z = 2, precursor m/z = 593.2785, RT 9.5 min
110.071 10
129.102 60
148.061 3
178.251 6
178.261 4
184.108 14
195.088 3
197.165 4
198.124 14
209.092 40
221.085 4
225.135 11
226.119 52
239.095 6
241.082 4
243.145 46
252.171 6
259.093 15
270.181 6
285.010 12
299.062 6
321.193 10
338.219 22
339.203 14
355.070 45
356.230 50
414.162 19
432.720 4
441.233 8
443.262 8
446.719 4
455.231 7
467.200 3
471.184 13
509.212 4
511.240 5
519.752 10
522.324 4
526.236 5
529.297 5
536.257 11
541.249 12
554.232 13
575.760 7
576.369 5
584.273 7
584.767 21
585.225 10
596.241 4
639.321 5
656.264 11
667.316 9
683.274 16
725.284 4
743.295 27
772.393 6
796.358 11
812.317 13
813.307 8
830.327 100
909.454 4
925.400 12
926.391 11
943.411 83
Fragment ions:
148.061  y1 +E
414.162  y3 +HE
471.184  y4 +G
585.225  y5 +N
656.264  y6 +A
743.295  y7 +S
830.327  y8 +S
943.411  y9 +L
536.257  y10++ +K
243.145  b2 +NK
356.230  b3 +L
443.262  b4 +S
772.393  b8
909.454  b9 +H
455.231  b9++
519.752  b10++ +E
259.093  y2-H2O
725.284  y7-H2O
812.317  y8-H2O
813.307  y8-NH3
925.400  y9-H2O
926.391  y9-NH3
225.135  b2-H2O
226.119  b2-NH3
338.219  b3-H2O
339.203  b3-NH3
446.719  b9-NH3++
511.240  b10-NH3++
584.273  prec-H2O++
584.767  prec-NH3++
195.088  internal-GH
110.071  H immonium
Interpretation: NKLSSANGHEE, probability 99%
Modifications: none; Molecular formula: C47H76N16O20; Calculated mass: 1184.5422 Da; Precursor error: +0.2 ppm; Matched intensity: 63%; Backbone bonds with an ion: 10 of 10; From protein: RNA-binding protein 39 (RBM39, Q14498); Precursor neutral mass: 1184.542 Da

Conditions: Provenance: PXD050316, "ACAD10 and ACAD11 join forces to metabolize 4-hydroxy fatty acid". The sample derives from Homo sapiens. HA/SBP-tagged ACAD10 affinity-purified from HepG2 lysate with anti-HA or streptavidin beads; S-Trap digestion with trypsin/LysC; nano-LC reversed-phase C18 gradient; Orbitrap Fusion Lumos DDA with HCD, Orbitrap MS1/MS2; Proteome Discoverer Sequest search. Experimental condition: material: cell lysate affinity pull-down; extract: anti-HA pull-down. Instrument and fragmentation method: Orbitrap Fusion Lumos, HCD.